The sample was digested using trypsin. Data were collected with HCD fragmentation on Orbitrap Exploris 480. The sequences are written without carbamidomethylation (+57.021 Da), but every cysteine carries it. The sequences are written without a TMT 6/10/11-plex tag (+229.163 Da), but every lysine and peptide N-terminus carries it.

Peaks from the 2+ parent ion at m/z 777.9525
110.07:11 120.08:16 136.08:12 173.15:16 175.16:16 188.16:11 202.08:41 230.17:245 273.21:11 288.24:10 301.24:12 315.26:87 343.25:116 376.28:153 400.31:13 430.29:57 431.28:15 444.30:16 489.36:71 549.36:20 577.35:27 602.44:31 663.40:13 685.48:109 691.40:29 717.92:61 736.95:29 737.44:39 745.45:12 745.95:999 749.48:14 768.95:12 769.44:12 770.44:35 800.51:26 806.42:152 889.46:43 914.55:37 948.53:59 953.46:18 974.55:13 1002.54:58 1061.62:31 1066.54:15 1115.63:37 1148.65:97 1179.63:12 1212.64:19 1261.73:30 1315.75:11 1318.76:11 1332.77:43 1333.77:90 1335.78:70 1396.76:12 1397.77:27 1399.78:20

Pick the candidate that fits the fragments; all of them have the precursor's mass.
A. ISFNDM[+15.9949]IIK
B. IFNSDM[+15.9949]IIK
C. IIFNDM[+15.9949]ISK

The peptide is ISFNDM[+15.9949]IIK (A). Matched b and y ion counts: 13 for A, 11 for B and 4 for C.

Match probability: 0.99
Assignments:
120.08 → immonium F
230.17 → whole tag
315.26 → a1
343.25 → b1
376.28 → y1
430.29 → b2
489.36 → y2
549.36 → a3
577.35 → b3
602.44 → y3
663.40 → a4
685.48 → y4-CH4SO
691.40 → b4
745.95 → precursor-CH4SO 2+
749.48 → y4
768.95 → precursor-H2O 2+
769.44 → precursor-NH3 2+
800.51 → y5-CH4SO
806.42 → b5
889.46 → b6-CH4SO
914.55 → y6-CH4SO
953.46 → b6
1002.54 → b7-CH4SO
1061.62 → y7-CH4SO
1066.54 → b7
1115.63 → b8-CH4SO
1148.65 → y8-CH4SO
1179.63 → b8
1212.64 → y8